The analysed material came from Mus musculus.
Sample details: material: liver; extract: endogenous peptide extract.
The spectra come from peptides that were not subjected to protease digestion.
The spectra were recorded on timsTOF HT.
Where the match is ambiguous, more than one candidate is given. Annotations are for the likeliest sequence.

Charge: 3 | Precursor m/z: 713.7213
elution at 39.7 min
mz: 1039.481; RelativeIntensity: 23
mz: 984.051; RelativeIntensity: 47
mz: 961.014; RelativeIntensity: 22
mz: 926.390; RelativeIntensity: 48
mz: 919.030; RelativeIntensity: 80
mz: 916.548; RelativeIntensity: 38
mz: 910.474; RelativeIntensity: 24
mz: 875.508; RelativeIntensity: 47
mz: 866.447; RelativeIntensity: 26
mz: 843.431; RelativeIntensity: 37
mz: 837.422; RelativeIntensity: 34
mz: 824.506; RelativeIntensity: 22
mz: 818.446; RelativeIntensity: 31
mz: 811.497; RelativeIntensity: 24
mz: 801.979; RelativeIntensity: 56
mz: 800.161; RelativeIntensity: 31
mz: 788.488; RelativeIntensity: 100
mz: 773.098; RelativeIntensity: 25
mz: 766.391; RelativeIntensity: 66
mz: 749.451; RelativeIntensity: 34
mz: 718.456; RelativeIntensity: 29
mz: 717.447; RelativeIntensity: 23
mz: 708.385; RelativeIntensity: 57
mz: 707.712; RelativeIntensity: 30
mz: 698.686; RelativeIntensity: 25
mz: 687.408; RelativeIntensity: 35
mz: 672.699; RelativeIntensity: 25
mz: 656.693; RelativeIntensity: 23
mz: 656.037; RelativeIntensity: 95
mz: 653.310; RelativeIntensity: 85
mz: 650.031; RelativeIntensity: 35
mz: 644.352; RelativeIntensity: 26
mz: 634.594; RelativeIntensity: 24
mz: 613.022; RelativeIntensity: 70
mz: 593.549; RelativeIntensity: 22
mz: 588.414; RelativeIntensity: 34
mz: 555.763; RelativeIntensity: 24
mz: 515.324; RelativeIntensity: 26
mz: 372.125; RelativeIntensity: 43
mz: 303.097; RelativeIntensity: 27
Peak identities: [(588.414, "y5"), (717.447, "y6 +E"), (788.488, "y7 +A"), (916.548, "y8 +Q"), (515.324, "y9^2 +L"), (801.979, "y15^2"), (875.508, "y16^2 +F"), (919.030, "y17^2 +S"), (613.022, "y17^3"), (656.037, "y18^3 +E"), (303.097, "b2 +(ac)-ME"), (926.390, "b8"), (1039.481, "b9 +L"), (555.763, "b10^2 +A"), (961.014, "b17^2"), (749.451, "y14-H2O^2"), (372.125, "b3-H2O"), (707.712, "prec-H2O^3")]
Candidates, best first:
1. (ac)-MESFSSKSLALQAEKKLLS, 0.99
Elemental formula: C94H159N23O31S; Calculated monoisotopic mass: 2138.1293 Da; Precursor error: +6.0 ppm; Bonds covered: 12 of 18; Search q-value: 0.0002; Protein: Tumor necrosis factor alpha-induced protein 8-like protein 2 (Tnfaip8l2, Q9D8Y7); Position in protein: 1-19; Taxon: Mus musculus; Measured neutral mass: 2138.142 Da